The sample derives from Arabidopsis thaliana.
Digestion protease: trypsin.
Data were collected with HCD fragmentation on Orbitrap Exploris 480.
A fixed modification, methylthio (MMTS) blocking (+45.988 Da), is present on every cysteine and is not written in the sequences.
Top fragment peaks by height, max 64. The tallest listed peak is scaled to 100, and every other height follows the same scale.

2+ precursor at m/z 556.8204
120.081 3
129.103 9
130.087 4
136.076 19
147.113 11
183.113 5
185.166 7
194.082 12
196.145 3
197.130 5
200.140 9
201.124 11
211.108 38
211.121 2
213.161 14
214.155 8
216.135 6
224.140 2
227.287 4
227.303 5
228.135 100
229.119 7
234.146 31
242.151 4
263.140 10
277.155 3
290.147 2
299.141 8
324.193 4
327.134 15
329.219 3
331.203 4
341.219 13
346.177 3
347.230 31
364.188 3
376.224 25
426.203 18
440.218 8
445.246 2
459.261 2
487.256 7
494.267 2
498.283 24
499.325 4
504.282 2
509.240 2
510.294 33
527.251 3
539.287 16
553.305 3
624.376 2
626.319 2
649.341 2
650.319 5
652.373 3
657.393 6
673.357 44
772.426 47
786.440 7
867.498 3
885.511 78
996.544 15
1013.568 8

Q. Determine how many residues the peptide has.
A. It contains 9 residues.

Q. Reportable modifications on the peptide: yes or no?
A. No reportable modification.

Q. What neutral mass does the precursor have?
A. 1111.626 Da, from (m/z − 1.00728) × 2.

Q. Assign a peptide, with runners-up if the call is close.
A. VQIVYYLSK (prob. 99%)

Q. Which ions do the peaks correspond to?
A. 129.103 -> y1-H2O, 130.087 -> y1-NH3, 136.076 -> imm(Y), 147.113 -> y1, 183.113 -> internal LS-H2O, 185.166 -> internal IV-CO, 200.140 -> a2, 201.124 -> internal LS, 211.108 -> b2-NH3, 213.161 -> internal IV, 214.155 -> internal QI-CO, 216.135 -> y2-H2O, 228.135 -> b2, 234.146 -> y2, 242.151 -> internal QI, 263.140 -> internal VY, 277.155 -> internal YL, 299.141 -> internal YY-CO, 324.193 -> b3-NH3, 327.134 -> internal YY, 329.219 -> y3-H2O, 341.219 -> b3, 346.177 -> internal YLS-H2O, 347.230 -> y3, 364.188 -> internal YLS, 376.224 -> internal IVY, 426.203 -> internal VYY, 440.218 -> internal YYL, 498.283 -> y8-H2O 2+, 504.282 -> internal QIVY, 510.294 -> y4, 527.251 -> internal YYLS, 539.287 -> internal IVYY, 673.357 -> y5, 772.426 -> y6, 867.498 -> y7-H2O, 885.511 -> y7, 996.544 -> y8-NH3, 1013.568 -> y8

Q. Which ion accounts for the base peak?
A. Peak m/z 228.135 -> b2: the first 2 residues (VQ), charge 1+.

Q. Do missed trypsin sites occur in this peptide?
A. There are none.

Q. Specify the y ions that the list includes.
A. y1, y2, y3, y4, y5, y6, y7 and y8.